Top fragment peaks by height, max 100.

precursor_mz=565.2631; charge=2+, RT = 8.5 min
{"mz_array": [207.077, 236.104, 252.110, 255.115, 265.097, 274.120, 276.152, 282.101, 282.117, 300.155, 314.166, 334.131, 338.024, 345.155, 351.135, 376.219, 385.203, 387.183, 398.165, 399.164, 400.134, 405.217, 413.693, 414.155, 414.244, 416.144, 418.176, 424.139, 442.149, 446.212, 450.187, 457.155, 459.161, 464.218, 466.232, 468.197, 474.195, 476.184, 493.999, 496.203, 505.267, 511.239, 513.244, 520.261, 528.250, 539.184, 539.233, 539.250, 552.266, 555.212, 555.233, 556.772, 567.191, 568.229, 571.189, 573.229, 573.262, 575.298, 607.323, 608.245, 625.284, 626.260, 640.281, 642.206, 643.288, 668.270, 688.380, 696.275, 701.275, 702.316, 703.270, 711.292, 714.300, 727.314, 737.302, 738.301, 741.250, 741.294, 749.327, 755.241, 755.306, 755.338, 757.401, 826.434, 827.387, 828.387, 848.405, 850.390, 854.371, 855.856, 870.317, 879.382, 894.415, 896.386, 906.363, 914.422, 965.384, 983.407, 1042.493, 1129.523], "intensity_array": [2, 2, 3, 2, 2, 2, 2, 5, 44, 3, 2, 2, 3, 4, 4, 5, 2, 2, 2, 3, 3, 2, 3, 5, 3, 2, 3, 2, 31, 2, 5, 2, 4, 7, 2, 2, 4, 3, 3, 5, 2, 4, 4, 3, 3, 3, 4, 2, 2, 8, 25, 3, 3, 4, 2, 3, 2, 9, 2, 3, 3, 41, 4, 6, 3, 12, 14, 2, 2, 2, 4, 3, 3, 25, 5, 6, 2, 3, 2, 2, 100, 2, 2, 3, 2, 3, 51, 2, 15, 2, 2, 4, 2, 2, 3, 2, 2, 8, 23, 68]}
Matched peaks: 276.152 (y2 +EK), 575.298 (y5 +AEV), 688.380 (y6 +I), 848.405 (y7 +C[+57.0215]), 1042.493 (y8 +H[+57.0215]), 282.117 (b2 +SH[+57.0215]), 442.149 (b3 +C[+57.0215]), 555.233 (b4 +I), 626.260 (b5 +A), 755.306 (b6 +E), 854.371 (b7 +V), 983.407 (b8 +E), 513.244 (y8-NH3++), 424.139 (b3-H2O), 608.245 (b5-H2O), 737.302 (b6-H2O), 414.155 (a3), 727.314 (a6), 1129.523 (precursor), 274.120 (internal C[+57.0215]I), 300.155 (internal AEV), 314.166 (internal IAE), 345.155 (internal C[+57.0215]IA), 468.197 (internal H[+57.0215]C[+57.0215]I), 474.195 (internal C[+57.0215]IAE), 539.233 (internal H[+57.0215]C[+57.0215]IA)
Matches:
- SH[+57.0215]C[+57.0215]IAEVEK (85%)
- [+57.0215]-SHC[+57.0215]IAEVEK (5%)
Elemental formula: C46H76N14O17S
Monoisotopic mass: 1128.5234 Da
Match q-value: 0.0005
Protein: Albumin (ALB, P02769)
Neutral mass: 1128.512 Da
Order not fixed by the main ion series: none

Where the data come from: Organism(s): Mus musculus. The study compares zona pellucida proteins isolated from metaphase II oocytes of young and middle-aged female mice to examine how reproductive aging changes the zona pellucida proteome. Proteins were cut into peptides with trypsin.